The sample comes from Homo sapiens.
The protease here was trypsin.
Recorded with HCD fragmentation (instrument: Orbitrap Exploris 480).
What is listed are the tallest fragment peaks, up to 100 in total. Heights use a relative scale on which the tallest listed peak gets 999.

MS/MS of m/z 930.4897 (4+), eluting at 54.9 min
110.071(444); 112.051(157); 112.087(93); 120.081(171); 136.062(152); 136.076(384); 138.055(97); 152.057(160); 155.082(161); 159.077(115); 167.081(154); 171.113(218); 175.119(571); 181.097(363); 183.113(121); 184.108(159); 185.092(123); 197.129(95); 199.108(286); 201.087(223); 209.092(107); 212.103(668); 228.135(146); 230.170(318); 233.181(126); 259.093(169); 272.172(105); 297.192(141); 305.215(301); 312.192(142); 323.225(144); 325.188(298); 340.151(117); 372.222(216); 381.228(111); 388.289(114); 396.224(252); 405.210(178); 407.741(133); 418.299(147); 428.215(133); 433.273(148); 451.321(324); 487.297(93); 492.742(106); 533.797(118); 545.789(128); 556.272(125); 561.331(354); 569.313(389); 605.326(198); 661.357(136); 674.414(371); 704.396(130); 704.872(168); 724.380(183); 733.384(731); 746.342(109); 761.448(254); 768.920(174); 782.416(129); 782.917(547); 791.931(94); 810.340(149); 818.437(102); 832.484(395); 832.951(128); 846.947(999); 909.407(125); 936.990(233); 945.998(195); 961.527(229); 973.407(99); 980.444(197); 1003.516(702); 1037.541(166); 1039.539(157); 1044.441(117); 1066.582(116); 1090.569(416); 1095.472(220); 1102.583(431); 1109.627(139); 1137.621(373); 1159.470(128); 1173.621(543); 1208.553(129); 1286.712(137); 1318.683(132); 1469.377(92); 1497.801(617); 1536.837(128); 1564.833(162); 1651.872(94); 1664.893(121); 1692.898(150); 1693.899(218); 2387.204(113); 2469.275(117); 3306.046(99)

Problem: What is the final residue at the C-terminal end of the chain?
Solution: R, arginine.

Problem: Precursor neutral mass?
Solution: 3717.930 Da, the result of (m/z minus 1.00728) times 4.

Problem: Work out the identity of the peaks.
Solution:
112.087 → imm R-NH3
120.081 → imm F
175.119 → y1
228.135 → internal AVG
305.215 → cleaved tag
312.192 → internal PTL
325.188 → internal VQP
396.224 → internal PNIA
405.210 → y3
428.215 → internal PSSGV
533.797 → b6^2+
556.272 → internal PSSGVQ
569.313 → b7^2+
605.326 → y5
661.357 → b9^2+
704.396 → y6
704.872 → b10^2+
724.380 → b11-H2O^2+
733.384 → b11^2+
782.917 → b12^2+
818.437 → y7
846.947 → b13^2+
936.990 → b15-H2O^2+
945.998 → b15^2+
1003.516 → y9
1066.582 → b6
1102.583 → y10
1109.627 → a7
1137.621 → b7
1173.621 → y11
1286.712 → y12
1497.801 → y14
1536.837 → a12
1564.833 → b12
1651.872 → y16-CH4SO
1664.893 → a13
1692.898 → b13
1693.899 → b13 isotope

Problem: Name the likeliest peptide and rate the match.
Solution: (tmtpro)-ERESFLAPSSGVQPTLAM(ox)PNIAVGQNVTVTER (0.99)

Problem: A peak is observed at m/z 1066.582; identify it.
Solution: That's b6 at m/z 1066.582, in other words the first 6 residues (ERESFL), charge 1+.

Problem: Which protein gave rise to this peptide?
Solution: Desmoglein-2 (DSG2, Q14126), residues 1018 to 1049.

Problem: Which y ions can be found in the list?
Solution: y1, y3, y5, y6, y7, y9, y10, y11, y12 and y14.